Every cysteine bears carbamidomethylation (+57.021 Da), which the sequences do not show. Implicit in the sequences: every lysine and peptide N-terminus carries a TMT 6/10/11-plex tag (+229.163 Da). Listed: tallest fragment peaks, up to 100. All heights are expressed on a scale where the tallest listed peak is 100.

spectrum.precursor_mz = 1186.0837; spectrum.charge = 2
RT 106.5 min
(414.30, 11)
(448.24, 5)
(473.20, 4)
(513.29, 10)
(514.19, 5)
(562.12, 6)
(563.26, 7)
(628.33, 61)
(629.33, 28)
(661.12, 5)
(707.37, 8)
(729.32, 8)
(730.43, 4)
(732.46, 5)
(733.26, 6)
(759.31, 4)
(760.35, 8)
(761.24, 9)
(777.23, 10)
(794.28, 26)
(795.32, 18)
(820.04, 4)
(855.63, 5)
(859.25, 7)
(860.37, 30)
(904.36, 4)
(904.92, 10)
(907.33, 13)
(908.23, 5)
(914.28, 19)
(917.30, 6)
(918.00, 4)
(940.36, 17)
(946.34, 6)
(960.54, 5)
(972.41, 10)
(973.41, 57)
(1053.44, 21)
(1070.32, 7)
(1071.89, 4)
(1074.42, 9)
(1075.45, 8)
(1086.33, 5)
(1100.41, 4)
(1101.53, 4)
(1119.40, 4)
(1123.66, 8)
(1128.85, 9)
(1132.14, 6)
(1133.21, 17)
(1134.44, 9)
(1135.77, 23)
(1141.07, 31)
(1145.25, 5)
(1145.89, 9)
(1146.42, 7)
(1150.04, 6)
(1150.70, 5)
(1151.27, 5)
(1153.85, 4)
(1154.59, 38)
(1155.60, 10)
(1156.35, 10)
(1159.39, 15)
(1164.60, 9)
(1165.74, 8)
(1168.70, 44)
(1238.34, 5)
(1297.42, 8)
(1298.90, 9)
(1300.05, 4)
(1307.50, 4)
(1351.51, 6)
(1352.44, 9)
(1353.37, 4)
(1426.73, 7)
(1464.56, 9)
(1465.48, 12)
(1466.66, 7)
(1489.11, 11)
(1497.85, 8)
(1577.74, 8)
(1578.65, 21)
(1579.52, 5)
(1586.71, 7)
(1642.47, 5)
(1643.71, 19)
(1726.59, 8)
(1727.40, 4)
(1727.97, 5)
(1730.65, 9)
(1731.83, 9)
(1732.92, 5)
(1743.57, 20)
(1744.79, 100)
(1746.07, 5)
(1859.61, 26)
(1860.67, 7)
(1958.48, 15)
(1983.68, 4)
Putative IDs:
1. ALVDTGCQYNLISSACVDR 0.90
Error: +0.7 ppm
Intensity explained: 19%
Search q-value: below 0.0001
Source protein: Nuclear receptor-interacting protein 3 (Nrip3, Q9JJR9)
Residues: 120-138
Precursor neutral mass: 2370.153 Da
Residues whose order the peaks leave open: A1-L2, G6-C7, Y9-N10, S14-R19
Fragment annotation: 628.33 b4+, 629.33 b4+ isotope, 794.28 y7+, 907.33 y8+, 414.30 b2+, 513.29 b3+, 777.23 y7-NH3+, 1464.56 b11+, 1074.42 b8+, 1577.74 b12+, 707.37 y6+, 729.32 b5+, 1351.51 b10+, 946.34 b7+, 908.23 y8+ isotope, 730.43 b5+ isotope

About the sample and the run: The origin of the sample is Mus musculus. The sample: strain: C57BL/6J background; material: hippocampus; time: postnatal day 20; extract: total proteome (phospho-enrichment flow-through), high-pH reversed-phase fraction; tmt mix: 5 control and 5 Ndr1/2 double knockout hippocampi; fraction: high-pH fraction 4. Digestion enzyme: trypsin. The mass spectrometer used was Orbitrap Eclipse, with CID as the fragmentation method. Expect fragment mass errors of up to 0.5 m/z.